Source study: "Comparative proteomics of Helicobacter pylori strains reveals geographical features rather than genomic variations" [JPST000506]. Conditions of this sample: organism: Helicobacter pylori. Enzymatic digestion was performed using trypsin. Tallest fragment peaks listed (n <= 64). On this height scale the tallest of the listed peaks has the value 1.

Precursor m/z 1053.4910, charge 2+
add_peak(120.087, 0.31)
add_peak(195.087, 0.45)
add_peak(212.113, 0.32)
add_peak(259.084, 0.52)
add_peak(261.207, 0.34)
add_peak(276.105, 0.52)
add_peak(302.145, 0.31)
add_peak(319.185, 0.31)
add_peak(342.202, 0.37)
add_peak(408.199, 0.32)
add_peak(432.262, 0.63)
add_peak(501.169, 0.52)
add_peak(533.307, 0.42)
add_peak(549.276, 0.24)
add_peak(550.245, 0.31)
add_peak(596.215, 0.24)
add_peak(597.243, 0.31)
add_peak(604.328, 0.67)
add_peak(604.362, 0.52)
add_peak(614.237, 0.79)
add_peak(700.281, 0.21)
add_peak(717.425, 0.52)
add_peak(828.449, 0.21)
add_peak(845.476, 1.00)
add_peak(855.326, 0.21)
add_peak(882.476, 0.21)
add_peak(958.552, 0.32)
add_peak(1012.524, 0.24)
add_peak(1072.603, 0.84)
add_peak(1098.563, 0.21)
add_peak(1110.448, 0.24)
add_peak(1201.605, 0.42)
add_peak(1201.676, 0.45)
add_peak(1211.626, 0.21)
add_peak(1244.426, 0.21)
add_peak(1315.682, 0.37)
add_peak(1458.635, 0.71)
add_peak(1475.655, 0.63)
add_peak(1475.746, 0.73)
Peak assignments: b2-17 (259.084) | b2 (276.105) | y3-17 (302.145) | y3 (319.185) | y4 (432.262) | b4-17 (501.169) | y5 (533.307) | y6 (604.328) | b5-17 (614.237) | y7 (717.425) | y8-17 (828.449) | y8 (845.476) | y9 (958.552) | y10 (1072.603) | y11 (1201.676) | y12 (1315.682) | y13 (1475.746)
Putative peptide: QM[Oxidation]QNIC[Carbamidomethyl]NENIQIATISGR - 99%
Modifications: oxidation on M2 and carbamidomethylation on C6
Molecular formula: C84H144N28O31S2
Error: -15.2 ppm
Protein match: 2,3-bisphosphoglycerate-independent phosphoglycerate mutase (gpmI, Q9ZKM7)
Location: 160-177
Organism: Helicobacter pylori
Precursor neutral mass: 2104.967 Da
Order not fixed by the main ion series: Q1-M2, Q3-I5, S16-R18